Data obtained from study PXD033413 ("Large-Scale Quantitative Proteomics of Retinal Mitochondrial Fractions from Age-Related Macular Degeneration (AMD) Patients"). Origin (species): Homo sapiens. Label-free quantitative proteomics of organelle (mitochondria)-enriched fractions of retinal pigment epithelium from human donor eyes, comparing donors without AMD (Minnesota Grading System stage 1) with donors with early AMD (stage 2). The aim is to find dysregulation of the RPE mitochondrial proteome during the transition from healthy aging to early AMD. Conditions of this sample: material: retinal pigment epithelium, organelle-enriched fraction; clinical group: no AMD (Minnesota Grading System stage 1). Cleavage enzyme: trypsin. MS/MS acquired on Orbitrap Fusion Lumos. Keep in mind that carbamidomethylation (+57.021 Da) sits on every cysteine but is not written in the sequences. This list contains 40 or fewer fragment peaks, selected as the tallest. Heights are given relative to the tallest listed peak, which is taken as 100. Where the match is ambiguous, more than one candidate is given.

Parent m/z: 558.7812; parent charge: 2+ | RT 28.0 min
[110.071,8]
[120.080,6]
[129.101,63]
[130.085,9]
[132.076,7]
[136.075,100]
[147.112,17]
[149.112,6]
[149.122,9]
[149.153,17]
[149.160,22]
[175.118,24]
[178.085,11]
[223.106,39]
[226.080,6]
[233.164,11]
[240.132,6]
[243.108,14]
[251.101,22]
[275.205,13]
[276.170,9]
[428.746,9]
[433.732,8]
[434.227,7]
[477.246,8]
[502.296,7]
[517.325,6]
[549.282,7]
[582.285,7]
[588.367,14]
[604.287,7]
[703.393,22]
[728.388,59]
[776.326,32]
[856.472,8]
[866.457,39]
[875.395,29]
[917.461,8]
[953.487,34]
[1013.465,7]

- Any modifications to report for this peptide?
  Nope.

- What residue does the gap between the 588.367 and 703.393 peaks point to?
  Delta = 115.026; match: aspartate (D) (residue mass 115.027).

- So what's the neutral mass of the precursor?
  1115.548 Da, obtained as 2 × (m/z − 1.00728).

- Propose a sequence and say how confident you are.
  YSYDALEKK
Reliability: confident

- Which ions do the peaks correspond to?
  147.112  y1
275.205  y2
588.367  y5
703.393  y6
866.457  y7
433.732  y7 2+
953.487  y8
477.246  y8 2+
251.101  b2
129.101  y1-H2O
130.085  y1-NH3
223.106  a2
136.075  immonium Y

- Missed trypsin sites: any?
  1, after K8.

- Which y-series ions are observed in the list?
  y1, y2, y5, y6, y7 and y8.

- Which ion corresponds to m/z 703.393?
  At m/z 703.393: y6, corresponding to the last 6 residues (DALEKK), charge 1+.